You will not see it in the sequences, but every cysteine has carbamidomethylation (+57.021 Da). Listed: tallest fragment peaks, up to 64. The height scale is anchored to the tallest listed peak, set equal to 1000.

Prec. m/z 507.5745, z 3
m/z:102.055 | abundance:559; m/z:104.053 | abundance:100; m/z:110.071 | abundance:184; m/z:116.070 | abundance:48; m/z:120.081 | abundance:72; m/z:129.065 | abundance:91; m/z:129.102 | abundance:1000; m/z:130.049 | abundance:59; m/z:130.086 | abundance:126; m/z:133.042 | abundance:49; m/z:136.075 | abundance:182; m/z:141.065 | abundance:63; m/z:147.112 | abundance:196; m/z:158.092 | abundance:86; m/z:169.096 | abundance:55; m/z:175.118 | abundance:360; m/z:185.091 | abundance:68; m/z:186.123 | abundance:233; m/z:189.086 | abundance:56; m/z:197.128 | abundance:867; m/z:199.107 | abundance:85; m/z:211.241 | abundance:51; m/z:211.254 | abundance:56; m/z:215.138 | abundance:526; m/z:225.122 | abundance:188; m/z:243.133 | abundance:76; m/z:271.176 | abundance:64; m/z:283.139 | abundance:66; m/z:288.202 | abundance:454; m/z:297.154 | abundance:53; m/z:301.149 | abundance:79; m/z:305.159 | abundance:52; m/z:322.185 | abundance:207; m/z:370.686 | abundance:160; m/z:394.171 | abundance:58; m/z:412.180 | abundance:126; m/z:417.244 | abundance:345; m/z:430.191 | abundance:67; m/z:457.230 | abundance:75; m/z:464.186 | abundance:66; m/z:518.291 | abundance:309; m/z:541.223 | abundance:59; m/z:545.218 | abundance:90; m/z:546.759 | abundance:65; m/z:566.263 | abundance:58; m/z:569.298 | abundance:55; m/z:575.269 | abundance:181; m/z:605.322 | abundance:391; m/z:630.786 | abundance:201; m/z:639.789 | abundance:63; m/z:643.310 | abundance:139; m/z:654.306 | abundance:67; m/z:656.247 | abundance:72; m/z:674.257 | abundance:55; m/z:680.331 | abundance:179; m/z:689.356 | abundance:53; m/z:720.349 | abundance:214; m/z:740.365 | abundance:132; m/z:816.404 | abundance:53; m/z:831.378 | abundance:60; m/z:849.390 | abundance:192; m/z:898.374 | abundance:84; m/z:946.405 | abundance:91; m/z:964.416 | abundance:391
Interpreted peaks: 175.118 y1 +R, 288.202 y2 +I, 417.244 y3 +E, 518.291 y4 +T, 605.322 y5 +S, 720.349 y6 +D, 849.390 y7 +E, 964.416 y8 +D, 546.759 y9^2+ +K, 575.269 y10^2+ +G, 639.789 y11^2+ +E, 243.133 b2 +EL, 158.092 y1-17, 271.176 y2-17, 831.378 y7-18, 946.405 y8-18, 566.263 y10-18^2+, 630.786 y11-18^2+, 225.122 b2-18, 654.306 b6-18, 898.374 b8-18, 102.055 a1, 215.138 a2, 186.123 internal-GK, 189.086 internal-ST, 301.149 internal-GKD, 430.191 internal-EGKD
Rank 1: ELEGKDEDSTEIR - 99%
Modified residues: none
Molecular formula: C61H101N17O28
Precursor error: +1.0 ppm
Bond coverage: 11 of 12
Protein: Major antigen-like (LOC116302483, A0A6P8IMP2)
Position in protein: 900-912
Precursor neutral mass: 1519.702 Da

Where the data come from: In terms of species, the sample is from Actinia fragacea. Recorded for this sample: extract: SDT buffer protein extract, trypsin digest. The protease used was trypsin. Spectra were acquired on Q Exactive HF.